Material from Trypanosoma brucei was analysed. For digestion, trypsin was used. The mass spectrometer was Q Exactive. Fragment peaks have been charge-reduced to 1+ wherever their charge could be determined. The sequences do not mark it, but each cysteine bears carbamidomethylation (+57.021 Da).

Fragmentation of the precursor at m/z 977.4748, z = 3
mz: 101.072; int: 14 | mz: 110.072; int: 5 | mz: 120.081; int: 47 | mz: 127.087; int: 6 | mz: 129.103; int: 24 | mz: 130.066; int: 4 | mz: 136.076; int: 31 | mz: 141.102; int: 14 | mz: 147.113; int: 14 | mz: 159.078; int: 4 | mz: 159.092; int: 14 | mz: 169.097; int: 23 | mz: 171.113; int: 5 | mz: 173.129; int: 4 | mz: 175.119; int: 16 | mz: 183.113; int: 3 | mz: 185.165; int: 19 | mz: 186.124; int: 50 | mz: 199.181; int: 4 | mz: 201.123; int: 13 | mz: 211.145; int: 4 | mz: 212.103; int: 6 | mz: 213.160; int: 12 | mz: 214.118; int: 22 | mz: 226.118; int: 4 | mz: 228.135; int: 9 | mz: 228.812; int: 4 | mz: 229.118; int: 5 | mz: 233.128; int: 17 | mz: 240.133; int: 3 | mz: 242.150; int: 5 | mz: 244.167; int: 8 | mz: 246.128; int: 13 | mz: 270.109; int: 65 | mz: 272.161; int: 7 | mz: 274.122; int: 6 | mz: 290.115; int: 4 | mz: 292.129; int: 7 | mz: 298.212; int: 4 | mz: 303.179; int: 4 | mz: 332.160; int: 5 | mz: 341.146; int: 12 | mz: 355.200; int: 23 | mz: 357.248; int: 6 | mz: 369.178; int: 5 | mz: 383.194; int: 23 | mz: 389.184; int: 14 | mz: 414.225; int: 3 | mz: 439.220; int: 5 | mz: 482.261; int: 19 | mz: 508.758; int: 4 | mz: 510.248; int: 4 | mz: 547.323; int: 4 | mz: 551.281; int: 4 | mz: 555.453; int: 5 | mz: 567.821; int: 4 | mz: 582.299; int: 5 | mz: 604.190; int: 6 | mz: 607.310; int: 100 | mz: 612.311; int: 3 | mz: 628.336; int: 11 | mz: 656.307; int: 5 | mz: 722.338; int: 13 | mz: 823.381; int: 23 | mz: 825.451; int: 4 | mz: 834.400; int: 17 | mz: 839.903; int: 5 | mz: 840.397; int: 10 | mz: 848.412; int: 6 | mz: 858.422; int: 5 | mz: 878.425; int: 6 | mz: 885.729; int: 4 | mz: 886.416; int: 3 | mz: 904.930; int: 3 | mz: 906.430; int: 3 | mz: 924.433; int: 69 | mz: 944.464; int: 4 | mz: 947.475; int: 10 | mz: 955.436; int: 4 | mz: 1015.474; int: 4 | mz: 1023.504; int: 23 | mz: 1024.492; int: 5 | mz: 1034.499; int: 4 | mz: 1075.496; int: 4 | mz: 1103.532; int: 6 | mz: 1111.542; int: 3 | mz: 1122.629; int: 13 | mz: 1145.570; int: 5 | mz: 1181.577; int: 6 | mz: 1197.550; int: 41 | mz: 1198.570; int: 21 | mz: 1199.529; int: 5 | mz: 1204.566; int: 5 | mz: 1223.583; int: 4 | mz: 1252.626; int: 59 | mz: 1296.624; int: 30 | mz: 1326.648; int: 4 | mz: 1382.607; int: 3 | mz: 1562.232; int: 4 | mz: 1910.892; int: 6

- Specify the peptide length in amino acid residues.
  27 residues long.

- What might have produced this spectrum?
  TGLFKDGEVTFAPGDIVCVTTDPAYEK
Match confidence: 0.98
Other possibilities: nothing close

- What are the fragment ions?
  607.310 → y5
924.433 → y8
270.109 → int PGD
120.081 → Imm-F
136.076 → Imm-Y
129.103 → y1-H2O
823.381 → y7
383.194 → int PGDI
1023.504 → y9
482.261 → int PGDIV
147.113 → y1
722.338 → y6
341.146 → int APGD
947.475 → b9
244.167 → a3
272.161 → b3
848.412 → b8
439.220 → y3
332.160 → int PAY
510.248 → y4
130.066 → y2-NH3²⁺
159.078 → b2
547.323 → b5
226.118 → int APG
906.430 → y8-H2O

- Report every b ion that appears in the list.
  b2, b3, b5, b8 and b9.

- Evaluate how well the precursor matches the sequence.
  Taking 977.4758 as the calculated m/z, the error equals -1.0 ppm.